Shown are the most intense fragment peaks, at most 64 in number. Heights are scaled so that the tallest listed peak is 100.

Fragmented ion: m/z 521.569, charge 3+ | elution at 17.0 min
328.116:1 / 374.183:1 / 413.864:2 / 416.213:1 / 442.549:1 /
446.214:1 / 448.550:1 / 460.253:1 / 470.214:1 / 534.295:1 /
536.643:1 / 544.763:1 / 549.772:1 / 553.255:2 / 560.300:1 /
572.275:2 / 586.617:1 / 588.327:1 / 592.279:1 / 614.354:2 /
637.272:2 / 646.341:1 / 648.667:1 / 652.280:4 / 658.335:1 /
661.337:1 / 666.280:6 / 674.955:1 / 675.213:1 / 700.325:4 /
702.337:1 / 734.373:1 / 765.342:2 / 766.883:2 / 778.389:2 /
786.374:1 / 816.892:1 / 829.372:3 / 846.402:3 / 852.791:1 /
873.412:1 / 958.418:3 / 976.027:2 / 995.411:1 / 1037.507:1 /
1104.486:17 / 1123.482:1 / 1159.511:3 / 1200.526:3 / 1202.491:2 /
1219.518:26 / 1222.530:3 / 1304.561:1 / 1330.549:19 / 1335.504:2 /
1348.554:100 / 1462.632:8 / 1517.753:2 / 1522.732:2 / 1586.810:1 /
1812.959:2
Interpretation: TLEDEEEQERER [90%]
Modified residues: none; Explained intensity: 69%; Bond coverage: 4 of 11; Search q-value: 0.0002; Taxon: Homo sapiens; Observed mass: 1561.685 Da
Fragment annotation: 846.402 y6 | 1104.486 y8 | 1219.518 y9 | 1348.554 y10 | 572.275 y4-NH3 | 700.325 y5-NH3 | 829.372 y6-NH3 | 958.418 y7-NH3 | 1202.491 y9-NH3 | 1330.549 y10-H2O | 666.280 y10-NH3²⁺

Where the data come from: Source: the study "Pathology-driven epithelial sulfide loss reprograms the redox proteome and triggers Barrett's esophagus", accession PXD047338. Material from Homo sapiens was analysed. Sample details: material: esophageal biopsy. Enzyme used for proteolysis: trypsin. Instrument = timsTOF Pro 2.